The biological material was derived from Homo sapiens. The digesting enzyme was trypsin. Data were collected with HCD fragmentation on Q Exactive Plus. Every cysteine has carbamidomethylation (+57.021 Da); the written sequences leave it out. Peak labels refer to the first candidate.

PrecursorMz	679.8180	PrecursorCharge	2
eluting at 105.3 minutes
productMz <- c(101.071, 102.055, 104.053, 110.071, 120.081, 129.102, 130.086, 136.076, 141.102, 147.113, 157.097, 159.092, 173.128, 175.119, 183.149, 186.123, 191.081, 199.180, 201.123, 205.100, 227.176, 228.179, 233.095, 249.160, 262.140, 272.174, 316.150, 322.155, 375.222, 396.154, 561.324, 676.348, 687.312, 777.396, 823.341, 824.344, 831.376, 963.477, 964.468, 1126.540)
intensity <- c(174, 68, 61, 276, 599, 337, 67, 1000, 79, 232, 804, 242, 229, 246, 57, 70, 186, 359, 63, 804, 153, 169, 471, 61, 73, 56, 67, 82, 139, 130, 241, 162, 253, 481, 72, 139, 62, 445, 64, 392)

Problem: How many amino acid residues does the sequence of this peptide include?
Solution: 11 residues.

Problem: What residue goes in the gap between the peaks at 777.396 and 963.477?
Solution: gap=186.081; residue=tryptophan (W); residue mass=186.079

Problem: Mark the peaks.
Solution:
- imm M, 104.053
- y1-18, 129.102
- y1-17, 130.086
- imm Y, 136.076
- y1, 147.113
- imm W, 159.092
- a2, 205.100
- b2, 233.095
- y2, 262.140
- y3, 375.222
- b3, 396.154
- y5, 561.324
- y6, 676.348
- y7, 777.396
- y8, 963.477
- y9, 1126.540

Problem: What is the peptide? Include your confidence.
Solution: TMYWTDSVLDK [confident, 99%]

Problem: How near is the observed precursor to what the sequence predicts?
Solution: Calculation gives m/z 679.8185, hence an error of -0.7 ppm.